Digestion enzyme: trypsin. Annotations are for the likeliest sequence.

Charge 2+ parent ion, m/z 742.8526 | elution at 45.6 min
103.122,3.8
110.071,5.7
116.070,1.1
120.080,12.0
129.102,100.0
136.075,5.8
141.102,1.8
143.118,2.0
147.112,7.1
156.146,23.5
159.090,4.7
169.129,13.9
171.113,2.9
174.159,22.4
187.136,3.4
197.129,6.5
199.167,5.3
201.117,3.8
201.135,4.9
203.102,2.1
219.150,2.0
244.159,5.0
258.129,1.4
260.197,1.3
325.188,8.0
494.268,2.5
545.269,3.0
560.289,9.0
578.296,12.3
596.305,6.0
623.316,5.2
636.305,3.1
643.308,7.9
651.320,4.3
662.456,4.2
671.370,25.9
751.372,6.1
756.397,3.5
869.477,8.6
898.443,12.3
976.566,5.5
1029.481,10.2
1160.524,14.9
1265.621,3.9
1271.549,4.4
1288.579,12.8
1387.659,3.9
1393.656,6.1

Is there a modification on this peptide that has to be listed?
None to report.

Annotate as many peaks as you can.
imm F (120.080); b2+ (197.129); b3+ (325.188); y4+ (494.268); y5+ (623.316); y6+ (751.372); y7+ (898.443); y8+ (1029.481); y9+ (1160.524); y10-NH3+ (1271.549); y10+ (1288.579); y11+ (1387.659)

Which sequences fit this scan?
1. PVQMMFQEATFR (firm, 99%)

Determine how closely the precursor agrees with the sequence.
The expected m/z is 742.8549, making the error -3.1 ppm.